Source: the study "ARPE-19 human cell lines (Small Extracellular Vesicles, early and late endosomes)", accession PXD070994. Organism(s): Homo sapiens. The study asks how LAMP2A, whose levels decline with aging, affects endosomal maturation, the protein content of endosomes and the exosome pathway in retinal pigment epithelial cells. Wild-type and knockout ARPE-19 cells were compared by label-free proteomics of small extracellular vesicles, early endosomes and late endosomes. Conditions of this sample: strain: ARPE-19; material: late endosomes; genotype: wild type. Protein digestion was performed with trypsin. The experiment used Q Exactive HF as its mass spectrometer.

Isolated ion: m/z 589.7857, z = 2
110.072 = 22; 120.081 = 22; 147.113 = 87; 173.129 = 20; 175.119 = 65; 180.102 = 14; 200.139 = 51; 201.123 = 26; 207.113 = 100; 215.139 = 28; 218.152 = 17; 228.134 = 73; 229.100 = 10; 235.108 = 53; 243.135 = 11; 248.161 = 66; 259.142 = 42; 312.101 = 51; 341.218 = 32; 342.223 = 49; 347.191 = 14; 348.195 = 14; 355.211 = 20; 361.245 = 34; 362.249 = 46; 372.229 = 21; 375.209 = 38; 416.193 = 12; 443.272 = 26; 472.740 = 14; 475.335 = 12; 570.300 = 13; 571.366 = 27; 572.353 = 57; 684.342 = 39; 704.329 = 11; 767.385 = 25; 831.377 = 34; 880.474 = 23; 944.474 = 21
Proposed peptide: SFLM(+15.99)NSQHAK, probability 99%
Modified residues: oxidation on M4; Monoisotopic mass: 1177.5550 Da; Precursor error: +1.6 ppm; Matched intensity: 43%; Protein match: N-acetylglucosamine-1-phosphotransferase subunits alpha/beta (GNPTAB, Q3T906); Measured neutral mass: 1177.557 Da; Residues the ladder does not order: S1-F2, S6-Q7
Interpreted peaks: 110.07: imm. H; 120.08: imm. F; 147.11: y1; 200.14: y2-H2O; 201.12: y2-NH3; 207.11: a2; 218.15: y2; 235.11: b2; 348.20: b3; 355.21: y3; 416.19: y7 2+; 472.74: y8 2+; 570.30: y5; 684.34: y6; 767.39: y7-CH4SO; 831.38: y7; 944.47: y8